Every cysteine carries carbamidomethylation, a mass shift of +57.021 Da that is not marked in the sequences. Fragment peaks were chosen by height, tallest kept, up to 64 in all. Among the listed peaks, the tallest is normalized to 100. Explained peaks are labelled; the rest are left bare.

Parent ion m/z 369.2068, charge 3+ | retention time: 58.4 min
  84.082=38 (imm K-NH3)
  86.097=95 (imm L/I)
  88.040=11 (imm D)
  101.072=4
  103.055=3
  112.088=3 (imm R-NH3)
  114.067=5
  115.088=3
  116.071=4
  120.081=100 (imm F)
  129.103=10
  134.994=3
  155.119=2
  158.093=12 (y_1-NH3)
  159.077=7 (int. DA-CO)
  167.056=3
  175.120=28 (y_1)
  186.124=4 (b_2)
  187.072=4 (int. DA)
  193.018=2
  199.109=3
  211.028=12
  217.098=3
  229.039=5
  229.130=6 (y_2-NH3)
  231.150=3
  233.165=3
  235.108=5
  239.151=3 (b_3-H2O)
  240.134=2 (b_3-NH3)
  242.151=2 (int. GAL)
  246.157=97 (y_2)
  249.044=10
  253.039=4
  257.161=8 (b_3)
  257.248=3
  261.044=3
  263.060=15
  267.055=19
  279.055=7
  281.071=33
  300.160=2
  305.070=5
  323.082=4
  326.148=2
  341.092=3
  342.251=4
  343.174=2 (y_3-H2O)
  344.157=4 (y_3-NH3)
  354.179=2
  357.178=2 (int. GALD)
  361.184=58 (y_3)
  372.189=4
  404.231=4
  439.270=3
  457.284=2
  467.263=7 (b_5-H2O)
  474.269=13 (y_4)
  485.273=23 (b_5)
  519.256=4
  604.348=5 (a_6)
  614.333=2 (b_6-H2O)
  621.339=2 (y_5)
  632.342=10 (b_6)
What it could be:
* KGALDFLDAR 99%
Modified residues: none; Formula: C49H80N14O15; Monoisotopic mass: 1104.5928 Da; Precursor error: +5.2 ppm; Matched intensity: 73%; Bond coverage: 7 of 9; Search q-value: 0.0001; Source protein: Putative PQQ biosynthesis protein C (pqqC, Q1PYI1); Position in protein: 214-223; Taxon: Kuenenia stuttgartiensis

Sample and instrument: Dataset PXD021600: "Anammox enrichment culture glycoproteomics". The study covers Candidatus Kuenenia stuttgartensis and Candidatus Brocadia sapporoensis. Conditions of this sample: material: enrichment culture biomass. Proteins were cut into peptides with trypsin. Peptides were fragmented with HCD and the spectra were recorded on Q Exactive.